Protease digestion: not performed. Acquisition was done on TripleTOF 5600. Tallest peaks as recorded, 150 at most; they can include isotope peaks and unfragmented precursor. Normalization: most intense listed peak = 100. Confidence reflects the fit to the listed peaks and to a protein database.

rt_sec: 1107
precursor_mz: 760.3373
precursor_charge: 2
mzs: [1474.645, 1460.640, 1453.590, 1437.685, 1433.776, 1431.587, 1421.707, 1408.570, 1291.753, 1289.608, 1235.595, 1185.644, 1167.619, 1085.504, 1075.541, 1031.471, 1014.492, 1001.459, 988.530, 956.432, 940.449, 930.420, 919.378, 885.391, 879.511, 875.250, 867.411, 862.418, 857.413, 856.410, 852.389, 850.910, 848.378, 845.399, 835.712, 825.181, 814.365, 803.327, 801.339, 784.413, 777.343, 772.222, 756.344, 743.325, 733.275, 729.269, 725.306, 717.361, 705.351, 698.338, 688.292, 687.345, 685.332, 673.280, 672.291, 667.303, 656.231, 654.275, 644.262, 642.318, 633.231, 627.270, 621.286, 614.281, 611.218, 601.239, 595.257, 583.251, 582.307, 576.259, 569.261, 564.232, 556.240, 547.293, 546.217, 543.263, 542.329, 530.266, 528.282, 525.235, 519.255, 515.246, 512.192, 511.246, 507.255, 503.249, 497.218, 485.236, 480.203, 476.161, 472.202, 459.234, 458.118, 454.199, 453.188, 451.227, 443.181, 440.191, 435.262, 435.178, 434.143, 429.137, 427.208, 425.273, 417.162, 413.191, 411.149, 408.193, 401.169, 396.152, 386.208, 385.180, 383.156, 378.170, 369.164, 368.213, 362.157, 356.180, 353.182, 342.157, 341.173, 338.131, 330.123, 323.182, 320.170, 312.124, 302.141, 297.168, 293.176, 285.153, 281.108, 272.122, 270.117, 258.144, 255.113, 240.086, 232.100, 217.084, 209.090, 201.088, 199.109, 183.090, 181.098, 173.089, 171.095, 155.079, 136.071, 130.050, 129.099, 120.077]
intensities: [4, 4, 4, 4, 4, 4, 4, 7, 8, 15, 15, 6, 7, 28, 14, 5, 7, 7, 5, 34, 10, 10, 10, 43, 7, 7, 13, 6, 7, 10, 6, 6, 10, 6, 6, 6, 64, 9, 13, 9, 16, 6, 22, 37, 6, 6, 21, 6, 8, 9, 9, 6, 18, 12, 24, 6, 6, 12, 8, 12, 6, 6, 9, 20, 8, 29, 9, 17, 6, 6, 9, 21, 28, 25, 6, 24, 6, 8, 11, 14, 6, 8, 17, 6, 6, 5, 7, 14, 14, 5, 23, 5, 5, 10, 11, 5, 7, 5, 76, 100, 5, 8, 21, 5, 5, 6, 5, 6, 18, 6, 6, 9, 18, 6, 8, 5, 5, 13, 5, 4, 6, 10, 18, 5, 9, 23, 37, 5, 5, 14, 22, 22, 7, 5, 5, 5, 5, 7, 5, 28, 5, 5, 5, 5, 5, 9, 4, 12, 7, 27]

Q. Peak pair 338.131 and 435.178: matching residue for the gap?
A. A gap of 97.047 fits proline (P), residue mass 97.053.

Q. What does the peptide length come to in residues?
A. Number of residues: 16.

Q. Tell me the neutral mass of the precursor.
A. The m/z less the proton mass (1.00728), all multiplied by 2, is 1518.660 Da.

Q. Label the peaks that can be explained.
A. 155.08 internal PG | 173.09 a(2) | 201.09 b(2) | 272.12 internal AEA | 281.11 y(2) | 285.15 internal AAAA | 302.14 a(3) | 312.12 b(3)-H2O | 330.12 b(3) | 338.13 y(3) | 383.16 b(4)-H2O | 401.17 b(4) | 417.16 y(4)-H2O | 435.18 y(4) | 512.19 b(5)-H2O | 546.22 y(5)-H2O | 564.23 y(5) | 583.25 b(6)-H2O | 601.24 b(6) | 654.28 b(7)-H2O | 672.29 b(7) | 688.29 y(7)-H2O | 725.31 b(8)-H2O | 743.33 b(8) | 777.34 y(8) | 814.37 b(9) | 848.38 y(9) | 857.41 a(10) | 867.41 b(10)-H2O | 885.39 b(10) | 956.43 b(11) | 1085.50 b(12)

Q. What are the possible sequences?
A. EAEAEAAAAAAEPGFD (confidence 0.99)

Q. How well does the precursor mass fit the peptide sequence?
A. The calculated m/z is 760.3310, so the error is +8.3 ppm.